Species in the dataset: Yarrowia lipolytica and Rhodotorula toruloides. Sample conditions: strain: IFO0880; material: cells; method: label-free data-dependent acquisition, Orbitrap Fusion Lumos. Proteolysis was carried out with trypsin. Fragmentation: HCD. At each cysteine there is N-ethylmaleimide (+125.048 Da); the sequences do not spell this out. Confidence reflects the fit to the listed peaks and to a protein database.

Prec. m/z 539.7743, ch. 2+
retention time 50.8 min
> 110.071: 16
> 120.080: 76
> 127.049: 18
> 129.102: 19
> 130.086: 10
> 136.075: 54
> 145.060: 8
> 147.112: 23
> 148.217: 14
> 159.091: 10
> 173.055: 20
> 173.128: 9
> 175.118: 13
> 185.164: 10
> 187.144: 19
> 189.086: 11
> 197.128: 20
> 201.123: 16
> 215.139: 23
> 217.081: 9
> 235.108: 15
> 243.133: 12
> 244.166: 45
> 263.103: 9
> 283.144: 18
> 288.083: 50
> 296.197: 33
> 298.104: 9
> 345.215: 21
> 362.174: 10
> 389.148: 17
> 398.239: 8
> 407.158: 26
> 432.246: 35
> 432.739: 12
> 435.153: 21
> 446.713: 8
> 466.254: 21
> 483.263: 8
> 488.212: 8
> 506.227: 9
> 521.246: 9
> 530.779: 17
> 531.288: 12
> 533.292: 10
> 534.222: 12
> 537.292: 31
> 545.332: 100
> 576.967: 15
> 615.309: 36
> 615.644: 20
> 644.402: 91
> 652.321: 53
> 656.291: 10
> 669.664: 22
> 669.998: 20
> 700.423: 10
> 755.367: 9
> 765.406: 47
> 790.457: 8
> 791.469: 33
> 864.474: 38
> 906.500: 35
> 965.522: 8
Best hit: GDDFVLSTPK
Chance of being right: 99%
Formula: C48H75N11O17
Theoretical neutral mass: 1077.5342 Da
Mass error: -0.2 ppm
Explained intensity: 49%
Bond coverage: 8 of 9
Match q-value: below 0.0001
Observed mass: 1077.534 Da
Peak identities:
> 110.071: 16 = n/a
> 120.080: 76 = imm F
> 127.049: 18 = n/a
> 129.102: 19 = y1-H2O
> 130.086: 10 = y1-NH3
> 136.075: 54 = n/a
> 145.060: 8 = a2
> 147.112: 23 = y1
> 148.217: 14 = n/a
> 159.091: 10 = n/a
> 173.055: 20 = b2
> 173.128: 9 = internal LS-CO
> 175.118: 13 = n/a
> 185.164: 10 = n/a
> 187.144: 19 = n/a
> 189.086: 11 = internal ST
> 197.128: 20 = n/a
> 201.123: 16 = internal LS
> 215.139: 23 = n/a
> 217.081: 9 = n/a
> 235.108: 15 = internal DF-CO
> 243.133: 12 = n/a
> 244.166: 45 = y2
> 263.103: 9 = internal DF
> 283.144: 18 = n/a
> 288.083: 50 = b3
> 296.197: 33 = n/a
> 298.104: 9 = n/a
> 345.215: 21 = y3
> 362.174: 10 = internal DFV
> 389.148: 17 = n/a
> 398.239: 8 = n/a
> 407.158: 26 = a4
> 432.246: 35 = y4
> 432.739: 12 = n/a
> 435.153: 21 = b4
> 446.713: 8 = n/a
> 466.254: 21 = n/a
> 483.263: 8 = n/a
> 488.212: 8 = n/a
> 506.227: 9 = a5
> 521.246: 9 = n/a
> 530.779: 17 = n/a
> 531.288: 12 = n/a
> 533.292: 10 = n/a
> 534.222: 12 = b5
> 537.292: 31 = n/a
> 545.332: 100 = y5
> 576.967: 15 = n/a
> 615.309: 36 = n/a
> 615.644: 20 = n/a
> 644.402: 91 = y6
> 652.321: 53 = n/a
> 656.291: 10 = n/a
> 669.664: 22 = n/a
> 669.998: 20 = n/a
> 700.423: 10 = n/a
> 755.367: 9 = n/a
> 765.406: 47 = n/a
> 790.457: 8 = n/a
> 791.469: 33 = y7
> 864.474: 38 = n/a
> 906.500: 35 = y8
> 965.522: 8 = n/a